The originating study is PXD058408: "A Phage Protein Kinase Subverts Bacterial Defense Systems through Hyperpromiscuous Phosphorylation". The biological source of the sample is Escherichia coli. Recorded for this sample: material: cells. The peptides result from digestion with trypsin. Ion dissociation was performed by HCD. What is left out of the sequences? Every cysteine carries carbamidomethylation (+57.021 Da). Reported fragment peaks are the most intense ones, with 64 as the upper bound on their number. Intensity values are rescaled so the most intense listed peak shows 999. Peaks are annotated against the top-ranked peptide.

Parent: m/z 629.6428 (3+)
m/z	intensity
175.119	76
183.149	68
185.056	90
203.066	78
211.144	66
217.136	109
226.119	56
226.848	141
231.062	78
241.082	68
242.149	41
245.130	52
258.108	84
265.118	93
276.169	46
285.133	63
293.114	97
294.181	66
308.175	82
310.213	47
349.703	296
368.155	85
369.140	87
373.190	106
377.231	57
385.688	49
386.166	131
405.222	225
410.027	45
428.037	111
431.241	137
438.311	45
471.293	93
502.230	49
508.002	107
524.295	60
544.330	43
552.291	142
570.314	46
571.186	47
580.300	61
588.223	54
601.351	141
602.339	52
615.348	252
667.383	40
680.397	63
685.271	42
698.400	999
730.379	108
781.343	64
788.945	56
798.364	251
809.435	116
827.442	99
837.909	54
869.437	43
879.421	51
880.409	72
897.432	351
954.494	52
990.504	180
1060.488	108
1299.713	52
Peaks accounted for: 294.181 is y2, 431.241 is y3, 544.330 is y4, 601.351 is y5, 698.400 is y6, 349.703 is y6 2+, 827.442 is y7, 990.504 is y8, 1299.713 is y11, 231.062 is b2, 588.223 is b5, 685.271 is b6, 798.364 is b7, 897.432 is b8, 1060.488 is b9, 276.169 is y2-H2O, 809.435 is y7-H2O, 405.222 is y7-H2O 2+, 781.343 is b7-NH3, 879.421 is b8-H2O, 880.409 is b8-NH3, 203.066 is a2, 869.437 is a8, 183.149 is PL-CO internal, 211.144 is PL internal, 265.118 is YE-CO internal, 285.133 is HF internal, 293.114 is YE internal, 310.213 is PLV internal, 438.311 is KPLV internal, 552.291 is PGLHF internal
Putative peptide: DDDNKPLVYEPGLHFK
How sure: good
Modified residues: none
Elemental formula: C86H127N21O27
Calculated mass: 1885.9210 Da
Error: -7.7 ppm
Explained intensity: 62%
Bond coverage: 11 of 15
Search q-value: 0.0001
Protein match: Modulator of FtsH protease HflC (hflC, P0ABC5)
Residues: 40-55
Species: Escherichia coli
Measured neutral mass: 1885.907 Da